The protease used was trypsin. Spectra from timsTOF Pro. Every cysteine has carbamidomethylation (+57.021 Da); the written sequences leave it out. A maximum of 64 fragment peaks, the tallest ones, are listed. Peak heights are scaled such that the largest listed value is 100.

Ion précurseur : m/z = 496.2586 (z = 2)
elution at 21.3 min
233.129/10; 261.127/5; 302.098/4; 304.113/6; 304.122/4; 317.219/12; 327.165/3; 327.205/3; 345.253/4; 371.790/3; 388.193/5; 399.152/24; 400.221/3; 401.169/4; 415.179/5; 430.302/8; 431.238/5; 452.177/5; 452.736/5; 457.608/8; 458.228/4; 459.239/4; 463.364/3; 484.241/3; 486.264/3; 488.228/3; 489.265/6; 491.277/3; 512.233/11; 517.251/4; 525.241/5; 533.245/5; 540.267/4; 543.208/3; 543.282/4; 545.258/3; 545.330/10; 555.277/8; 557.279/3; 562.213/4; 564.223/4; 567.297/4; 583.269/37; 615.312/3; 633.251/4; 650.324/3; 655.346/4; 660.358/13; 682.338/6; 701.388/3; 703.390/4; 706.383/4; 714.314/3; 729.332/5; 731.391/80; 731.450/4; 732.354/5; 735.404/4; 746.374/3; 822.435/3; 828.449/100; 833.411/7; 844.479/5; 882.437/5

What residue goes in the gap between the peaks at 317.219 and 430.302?
The gap comes to 113.083. The residue that fits is leucine or isoleucine (L/I), residue mass 113.084.

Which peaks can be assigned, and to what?
828.449: y8 | 731.391: y7 | 583.269: internal PADDIA | 399.152: internal PADD | 660.358: y6 | 317.219: y3 | 512.233: internal PADDI | 545.330: y5 | 233.129: a2 | 430.302: y4 | 261.127: b2 | 562.213: b5 | 302.098: internal ADD

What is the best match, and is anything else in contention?
YPADDIAVK (99%)

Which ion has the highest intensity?
Ion: y8. m/z: 828.449. Corresponds to the last 8 residues (PADDIAVK), charge 1+.

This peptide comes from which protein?
Iron compound ABC transporter, periplasmic iron compound-binding protein (BruAb2_0476, Q578N6), residues 283 to 291.

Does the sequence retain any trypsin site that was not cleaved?
Missed sites: 0.